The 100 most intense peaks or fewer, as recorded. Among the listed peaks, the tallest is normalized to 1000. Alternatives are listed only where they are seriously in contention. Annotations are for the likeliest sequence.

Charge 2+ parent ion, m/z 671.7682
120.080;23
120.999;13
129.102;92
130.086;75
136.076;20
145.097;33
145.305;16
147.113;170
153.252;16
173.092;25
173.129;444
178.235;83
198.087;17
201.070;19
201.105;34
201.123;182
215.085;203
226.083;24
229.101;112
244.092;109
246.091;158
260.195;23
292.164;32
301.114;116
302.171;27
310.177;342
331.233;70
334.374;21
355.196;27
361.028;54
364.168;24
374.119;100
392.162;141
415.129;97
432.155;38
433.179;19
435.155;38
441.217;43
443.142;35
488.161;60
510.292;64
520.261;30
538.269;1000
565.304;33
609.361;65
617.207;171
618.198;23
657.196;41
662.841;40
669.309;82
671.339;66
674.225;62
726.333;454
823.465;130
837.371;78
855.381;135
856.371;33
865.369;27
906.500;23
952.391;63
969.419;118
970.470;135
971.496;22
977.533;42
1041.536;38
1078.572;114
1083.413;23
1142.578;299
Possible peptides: no peptide assigned
Observed mass: 1341.522 Da

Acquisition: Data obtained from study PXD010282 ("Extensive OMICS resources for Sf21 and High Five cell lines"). Species in the dataset: Spodoptera frugiperda and Trichoplusia ni. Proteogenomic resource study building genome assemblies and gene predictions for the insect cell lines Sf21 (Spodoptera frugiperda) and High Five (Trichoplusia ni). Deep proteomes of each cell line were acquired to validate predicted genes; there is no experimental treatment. Experimental condition: strain: High Five; material: cells; extract: tryptic peptides, high pH reversed-phase prefractionated; method: MaxQuant Andromeda peak list, HCD FTMS. Peptides were produced with trypsin as the protease. Fragment m/z values are singly charged equivalents where a charge could be assigned, and as recorded otherwise.